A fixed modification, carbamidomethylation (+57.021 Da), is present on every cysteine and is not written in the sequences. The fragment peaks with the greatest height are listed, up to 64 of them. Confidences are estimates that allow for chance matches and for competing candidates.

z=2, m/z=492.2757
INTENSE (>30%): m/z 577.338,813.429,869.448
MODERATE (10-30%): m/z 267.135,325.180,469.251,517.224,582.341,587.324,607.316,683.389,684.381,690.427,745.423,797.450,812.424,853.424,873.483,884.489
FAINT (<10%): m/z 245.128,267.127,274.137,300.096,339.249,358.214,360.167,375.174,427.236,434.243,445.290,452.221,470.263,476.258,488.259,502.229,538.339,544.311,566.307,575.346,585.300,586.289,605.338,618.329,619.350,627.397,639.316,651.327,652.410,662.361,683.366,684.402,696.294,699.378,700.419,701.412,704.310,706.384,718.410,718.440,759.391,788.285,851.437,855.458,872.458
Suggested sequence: IGETIFFR selected as M+1
Est. probability: 90%
Modified residues: none; Elemental formula: C47H71N11O12; Theoretical neutral mass: 981.5284 Da; Intensity explained: 30%; Bonds covered: 5 of 7; Observed mass: 982.537 Da (M+1 peak)
Peak labels: y3-NH3+ at 452.221 | y3+ at 469.251 | y4+ at 582.341 | y5+ at 683.389 | y6+ at 812.424 | y6+ isotope at 813.429 | y7-H2O+ at 851.437 | y7+ at 869.448

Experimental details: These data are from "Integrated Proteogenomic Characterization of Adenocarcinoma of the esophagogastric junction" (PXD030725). Taxon: Homo sapiens. Peptides were generated by digestion with trypsin. The data come from autoflex.